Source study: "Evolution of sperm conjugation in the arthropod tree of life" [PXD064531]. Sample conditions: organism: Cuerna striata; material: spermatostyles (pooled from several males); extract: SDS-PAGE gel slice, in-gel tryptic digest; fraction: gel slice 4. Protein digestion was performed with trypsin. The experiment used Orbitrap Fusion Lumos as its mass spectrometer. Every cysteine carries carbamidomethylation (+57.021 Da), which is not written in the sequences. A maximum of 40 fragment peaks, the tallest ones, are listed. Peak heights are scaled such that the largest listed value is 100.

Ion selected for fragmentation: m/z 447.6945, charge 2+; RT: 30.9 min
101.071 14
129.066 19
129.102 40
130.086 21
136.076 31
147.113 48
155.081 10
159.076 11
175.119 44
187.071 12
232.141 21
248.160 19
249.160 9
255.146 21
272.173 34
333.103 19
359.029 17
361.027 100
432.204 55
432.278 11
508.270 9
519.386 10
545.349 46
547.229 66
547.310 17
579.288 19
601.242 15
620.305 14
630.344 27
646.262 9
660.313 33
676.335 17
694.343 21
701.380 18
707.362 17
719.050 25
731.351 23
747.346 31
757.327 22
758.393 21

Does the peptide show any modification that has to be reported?
Reportable modification: yes; oxidation on M1.

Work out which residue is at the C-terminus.
Arginine, symbol R.

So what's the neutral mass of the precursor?
That works out to 893.374 Da: (m/z − 1.00728) × 2.

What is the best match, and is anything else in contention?
1) M(+15.99)SLDCPR 99%

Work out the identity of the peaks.
y1: 175.12
y2: 272.17
y3: 432.20
y4: 547.23
y5: 660.31
y6: 747.35
y2-NH3: 255.15